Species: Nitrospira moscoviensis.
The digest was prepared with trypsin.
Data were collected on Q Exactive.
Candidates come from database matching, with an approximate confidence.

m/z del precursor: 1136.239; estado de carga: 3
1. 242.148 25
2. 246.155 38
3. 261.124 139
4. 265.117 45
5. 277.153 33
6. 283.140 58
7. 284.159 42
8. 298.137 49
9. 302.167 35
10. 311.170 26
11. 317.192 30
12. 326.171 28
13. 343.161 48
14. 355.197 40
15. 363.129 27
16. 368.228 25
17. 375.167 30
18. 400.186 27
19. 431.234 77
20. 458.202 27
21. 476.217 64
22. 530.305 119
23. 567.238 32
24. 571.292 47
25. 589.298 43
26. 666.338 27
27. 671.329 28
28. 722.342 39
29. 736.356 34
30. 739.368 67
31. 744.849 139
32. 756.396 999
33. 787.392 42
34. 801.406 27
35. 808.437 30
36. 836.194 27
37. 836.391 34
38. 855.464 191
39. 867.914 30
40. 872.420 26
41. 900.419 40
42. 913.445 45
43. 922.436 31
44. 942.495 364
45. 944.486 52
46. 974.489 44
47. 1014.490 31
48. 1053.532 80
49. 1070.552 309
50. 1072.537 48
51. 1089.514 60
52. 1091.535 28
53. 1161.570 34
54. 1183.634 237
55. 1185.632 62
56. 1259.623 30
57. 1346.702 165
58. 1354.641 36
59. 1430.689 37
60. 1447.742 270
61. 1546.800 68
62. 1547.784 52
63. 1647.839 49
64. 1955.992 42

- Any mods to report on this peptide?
  The answer is yes: oxidation on M2.

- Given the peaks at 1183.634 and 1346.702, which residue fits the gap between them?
  Observed 163.068, residue mass 163.063, matched to tyrosine (Y).

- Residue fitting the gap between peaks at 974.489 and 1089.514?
  For a gap of 115.025, the match is aspartate (D), with residue mass 115.027.

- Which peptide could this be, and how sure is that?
  LM[Oxidation]NTLKQEDGLNDLSATVTYLQSVPEVNAAR
Confidence in the match: 0.99

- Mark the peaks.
  242.148: int(LQ), 246.155: y_2, 261.124: b_2, 265.117: int(TY), 277.153: int(YL), 284.159: int(SVP), 302.167: int(TVT), 311.170: b_3-CH4SO, 317.192: y_3, 326.171: int(VPE), 343.161: int(LND), 363.129: int(M[Oxidation]NT), 375.167: b_3, 431.234: y_4, 458.202: b_4-H2O, 476.217: b_4, 530.305: y_5, 571.292: b_5-H2O, 589.298: b_5, 739.368: y_7-NH3, 744.849: b_13++, 756.396: y_7, 836.391: b_15-NH3++, 855.464: y_8, 922.436: b_17-NH3++, 942.495: y_9, 974.489: b_8, 1053.532: y_10-NH3, 1070.552: y_10, 1089.514: b_9, 1183.634: y_11, 1259.623: b_11, 1346.702: y_12, 1430.689: b_26-NH3++, 1447.742: y_13, 1546.800: y_14

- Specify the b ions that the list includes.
  b2, b3, b4, b5, b8, b9, b11 and b13.